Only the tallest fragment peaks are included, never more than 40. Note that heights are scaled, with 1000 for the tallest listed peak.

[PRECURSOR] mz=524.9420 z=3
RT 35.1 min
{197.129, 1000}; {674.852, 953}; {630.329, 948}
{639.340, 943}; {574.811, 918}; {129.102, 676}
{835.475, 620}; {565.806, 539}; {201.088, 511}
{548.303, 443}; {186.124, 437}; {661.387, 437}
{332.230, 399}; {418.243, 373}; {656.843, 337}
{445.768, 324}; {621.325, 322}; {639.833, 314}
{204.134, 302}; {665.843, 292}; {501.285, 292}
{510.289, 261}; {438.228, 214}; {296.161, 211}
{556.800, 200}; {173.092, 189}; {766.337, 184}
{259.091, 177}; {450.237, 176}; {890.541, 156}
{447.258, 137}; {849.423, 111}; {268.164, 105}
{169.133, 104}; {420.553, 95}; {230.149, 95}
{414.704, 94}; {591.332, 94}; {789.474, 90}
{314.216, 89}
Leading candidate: [-17.0265]-QLAEEETKITDKGK
Confidence: 0.99
PTMs: cyclisation to pyroglutamate on the N-terminus
Elemental formula: C67H113N17O26
Calculated mass: 1571.8043 Da
Precursor error: -0.1 ppm
Bonds covered: 11 of 13
Assignments: 204.13: y2 | 332.23: y3 | 447.26: y4 | 548.30: y5 | 661.39: y6 | 789.47: y7 | 445.77: y8(2+) | 510.29: y9(2+) | 574.81: y10(2+) | 639.34: y11(2+) | 674.85: y12(2+) | 450.24: y12(3+) | 296.16: b3 | 129.10: y1-H2O | 186.12: y2-H2O | 314.22: y3-H2O | 501.29: y9-H2O(2+) | 565.81: y10-H2O(2+) | 630.33: y11-H2O(2+) | 665.84: y12-H2O(2+) | 197.13: a2 | 268.16: a3 | 173.09: internal-AE-CO | 201.09: internal-AE | 230.15: internal-TK | 259.09: internal-EE

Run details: Material from Homo sapiens was analysed. Proteolysis: trypsin. Precursors were fragmented using HCD.